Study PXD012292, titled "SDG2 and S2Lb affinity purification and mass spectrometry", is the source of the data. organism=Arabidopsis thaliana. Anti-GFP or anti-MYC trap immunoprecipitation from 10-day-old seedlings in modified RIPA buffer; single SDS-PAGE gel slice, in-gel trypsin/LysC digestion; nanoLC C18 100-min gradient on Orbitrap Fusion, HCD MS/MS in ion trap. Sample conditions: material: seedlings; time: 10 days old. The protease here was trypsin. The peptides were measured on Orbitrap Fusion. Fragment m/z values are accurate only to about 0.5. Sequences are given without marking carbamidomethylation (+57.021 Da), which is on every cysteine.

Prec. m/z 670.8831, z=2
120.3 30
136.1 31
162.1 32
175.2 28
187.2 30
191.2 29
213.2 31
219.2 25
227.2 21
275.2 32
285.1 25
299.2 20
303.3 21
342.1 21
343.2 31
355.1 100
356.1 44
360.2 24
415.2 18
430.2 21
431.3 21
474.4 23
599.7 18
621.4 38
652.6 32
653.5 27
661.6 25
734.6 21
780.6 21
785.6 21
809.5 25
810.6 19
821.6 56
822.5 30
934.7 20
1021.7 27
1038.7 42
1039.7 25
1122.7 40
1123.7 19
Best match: AFTSLSLFSVLR
How sure: confident, 99%
Other contenders: n/a
Share of listed intensity explained: 33% | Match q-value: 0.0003 | Precursor neutral mass: 1339.752 Da | Residues whose order the peaks leave open: A1-F2, S9-L11
What each peak is: 821.6 is y7 | 1122.7 is y10 | 621.4 is y5 | 822.5 is y7 13C | 120.3 is imm F | 191.2 is a2 | 175.2 is y1 | 1021.7 is y9 | 219.2 is b2 | 474.4 is y4 | 734.6 is y6 | 934.7 is y8 | 1123.7 is y10 13C